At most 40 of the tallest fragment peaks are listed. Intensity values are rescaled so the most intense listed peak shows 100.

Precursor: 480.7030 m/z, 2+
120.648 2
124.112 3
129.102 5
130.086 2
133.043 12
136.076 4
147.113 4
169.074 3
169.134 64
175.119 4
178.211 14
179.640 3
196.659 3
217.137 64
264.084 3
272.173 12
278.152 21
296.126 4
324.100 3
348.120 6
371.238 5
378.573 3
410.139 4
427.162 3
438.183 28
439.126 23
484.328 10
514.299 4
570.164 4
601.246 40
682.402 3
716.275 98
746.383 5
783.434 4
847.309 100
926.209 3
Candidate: IMDYC[+57.0215]MK
Confidence in the match: near certain
Mods: carbamidomethylation on C5; Chemical formula: C40H65N9O12S3; Calculated mass: 959.3915 Da; Matched intensity: 72%; Neutral mass: 959.391 Da; Order taken from the database: none
Peak identities:
147.11 y1
278.15 y2
438.18 y3
601.25 y4
716.28 y5
847.31 y6
129.10 y1-H2O
130.09 y1-NH3
217.14 a2
324.10 internal-YC[+57.0215]
410.14 internal-MDY
439.13 internal-DYC[+57.0215]
570.16 internal-MDYC[+57.0215]
133.04 C(cam) immonium
136.08 Y immonium

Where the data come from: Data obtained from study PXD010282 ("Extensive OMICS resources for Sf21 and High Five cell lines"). Species in the dataset: Spodoptera frugiperda and Trichoplusia ni. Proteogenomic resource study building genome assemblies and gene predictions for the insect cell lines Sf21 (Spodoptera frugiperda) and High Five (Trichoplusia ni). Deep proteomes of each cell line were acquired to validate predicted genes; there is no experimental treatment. Recorded for this sample: strain: High Five; material: cells; extract: tryptic peptides, high pH reversed-phase prefractionated; method: MaxQuant Andromeda peak list, HCD FTMS. Digestion enzyme: trypsin. Note that fragments of known charge are reported as if singly charged.